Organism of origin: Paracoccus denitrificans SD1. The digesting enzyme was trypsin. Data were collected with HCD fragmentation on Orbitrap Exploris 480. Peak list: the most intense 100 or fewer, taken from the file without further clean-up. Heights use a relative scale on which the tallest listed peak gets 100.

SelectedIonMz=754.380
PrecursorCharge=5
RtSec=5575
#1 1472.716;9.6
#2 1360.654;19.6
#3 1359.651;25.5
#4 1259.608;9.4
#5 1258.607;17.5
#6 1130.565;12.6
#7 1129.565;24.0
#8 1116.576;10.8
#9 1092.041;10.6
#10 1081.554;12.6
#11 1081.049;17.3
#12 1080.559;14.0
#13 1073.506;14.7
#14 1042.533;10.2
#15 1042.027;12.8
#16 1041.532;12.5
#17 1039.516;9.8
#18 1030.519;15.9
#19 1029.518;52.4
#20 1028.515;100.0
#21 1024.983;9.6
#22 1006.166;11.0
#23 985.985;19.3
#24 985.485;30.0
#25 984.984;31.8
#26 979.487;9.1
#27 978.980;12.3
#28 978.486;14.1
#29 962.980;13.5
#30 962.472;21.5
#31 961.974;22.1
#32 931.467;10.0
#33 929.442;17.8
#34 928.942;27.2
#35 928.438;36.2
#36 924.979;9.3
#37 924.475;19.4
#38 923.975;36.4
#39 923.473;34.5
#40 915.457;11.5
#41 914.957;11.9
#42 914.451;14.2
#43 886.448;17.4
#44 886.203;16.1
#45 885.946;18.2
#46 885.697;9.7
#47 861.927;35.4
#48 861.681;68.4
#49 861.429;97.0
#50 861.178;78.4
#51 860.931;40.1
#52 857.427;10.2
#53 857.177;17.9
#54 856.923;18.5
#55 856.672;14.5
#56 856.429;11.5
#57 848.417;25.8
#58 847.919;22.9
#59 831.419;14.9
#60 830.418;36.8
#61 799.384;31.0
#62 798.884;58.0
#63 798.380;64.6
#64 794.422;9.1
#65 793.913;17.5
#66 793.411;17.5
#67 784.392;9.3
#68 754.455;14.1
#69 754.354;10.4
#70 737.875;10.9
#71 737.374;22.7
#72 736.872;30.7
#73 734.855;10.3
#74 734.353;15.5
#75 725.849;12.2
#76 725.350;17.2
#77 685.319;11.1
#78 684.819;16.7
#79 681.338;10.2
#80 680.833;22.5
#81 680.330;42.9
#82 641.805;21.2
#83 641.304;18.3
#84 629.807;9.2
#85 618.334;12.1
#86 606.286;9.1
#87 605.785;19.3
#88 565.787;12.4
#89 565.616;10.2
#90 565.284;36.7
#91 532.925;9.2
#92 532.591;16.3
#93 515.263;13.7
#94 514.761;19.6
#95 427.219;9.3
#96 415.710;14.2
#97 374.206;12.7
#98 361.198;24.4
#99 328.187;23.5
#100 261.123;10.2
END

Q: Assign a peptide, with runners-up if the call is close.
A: DLVPDLTHFYAQHASVQPYLITETPTPDKEWR (confidence 99%)

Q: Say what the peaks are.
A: [(361.198, "y2"), (618.334, "y4"), (830.418, "y6"), (415.710, "y6 2+"), (931.467, "y7"), (1028.515, "y8"), (514.761, "y8 2+"), (1129.565, "y9"), (565.284, "y9 2+"), (1258.607, "y10"), (629.807, "y10 2+"), (1359.651, "y11"), (680.330, "y11 2+"), (736.872, "y12 2+"), (793.411, "y13 2+"), (923.473, "y15 2+"), (1080.559, "y18 2+"), (856.429, "y22 3+"), (328.187, "b3"), (961.974, "b17 2+"), (1092.041, "b19 2+"), (978.486, "y16-H2O 2+"), (261.123, "int. PY"), (374.206, "int. PYL"), (427.219, "int. PDLT"), (515.263, "y8 2+ iso1"), (565.787, "y9 2+ iso1"), (680.833, "y11 2+ iso1"), (681.338, "y11 2+ iso2"), (737.374, "y12 2+ iso1"), (737.875, "y12 2+ iso2"), (793.913, "y13 2+ iso1"), (794.422, "y13 2+ iso2"), (831.419, "y6 iso1"), (923.975, "y15 2+ iso1"), (924.475, "y15 2+ iso2"), (924.979, "y15 2+ iso3"), (962.472, "b17 2+ iso1"), (962.980, "b17 2+ iso2"), (978.980, "y16-H2O 2+ iso1"), (979.487, "y16-H2O 2+ iso2"), (1029.518, "y8 iso1"), (1030.519, "y8 iso2"), (1130.565, "y9 iso1"), (1259.608, "y10 iso1"), (1360.654, "y11 iso1")]

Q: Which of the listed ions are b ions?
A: b3, b17 and b19.